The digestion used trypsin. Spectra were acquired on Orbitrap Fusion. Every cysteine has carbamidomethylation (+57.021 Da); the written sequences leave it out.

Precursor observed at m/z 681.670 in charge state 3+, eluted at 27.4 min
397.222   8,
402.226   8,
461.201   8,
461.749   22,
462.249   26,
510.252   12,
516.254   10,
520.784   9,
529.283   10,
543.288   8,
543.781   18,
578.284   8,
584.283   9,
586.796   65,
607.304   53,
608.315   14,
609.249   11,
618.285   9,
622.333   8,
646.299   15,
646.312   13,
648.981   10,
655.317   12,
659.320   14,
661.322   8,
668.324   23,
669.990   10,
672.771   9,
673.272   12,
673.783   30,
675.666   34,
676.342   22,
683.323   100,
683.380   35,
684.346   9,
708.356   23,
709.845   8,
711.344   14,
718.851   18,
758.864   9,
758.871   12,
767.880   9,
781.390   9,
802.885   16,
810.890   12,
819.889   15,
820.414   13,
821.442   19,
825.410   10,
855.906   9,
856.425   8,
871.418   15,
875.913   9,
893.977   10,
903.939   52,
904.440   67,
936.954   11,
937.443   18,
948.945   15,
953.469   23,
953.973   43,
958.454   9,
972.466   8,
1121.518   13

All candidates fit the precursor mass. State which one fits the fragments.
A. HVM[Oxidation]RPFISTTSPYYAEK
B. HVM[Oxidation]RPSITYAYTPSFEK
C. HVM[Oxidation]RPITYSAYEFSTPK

It is B, HVM[Oxidation]RPSITYAYTPSFEK. In terms of matched b and y ions, the counts are 6 for A, 11 for B and 7 for C.

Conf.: 99%
Peak annotations: 461.201 = internal-PSFE | 510.252 = y4 | 578.284 = b10-NH3^2 | 586.796 = b10^2 | 607.304 = y5 | 659.320 = b11-H2O^2 | 668.324 = b11^2 | 675.666 = prec-H2O^3 | 708.356 = y6 | 709.845 = b12-H2O^2 | 718.851 = b12^2 | 758.864 = b13-NH3^2 | 810.890 = b14^2 | 820.414 = b7-NH3 | 871.418 = y7 | 875.913 = b15-NH3^2 | 903.939 = y15^2 | 904.440 = y15^2 isotope | 948.945 = b16^2 | 953.469 = y16^2 | 953.973 = y16^2 isotope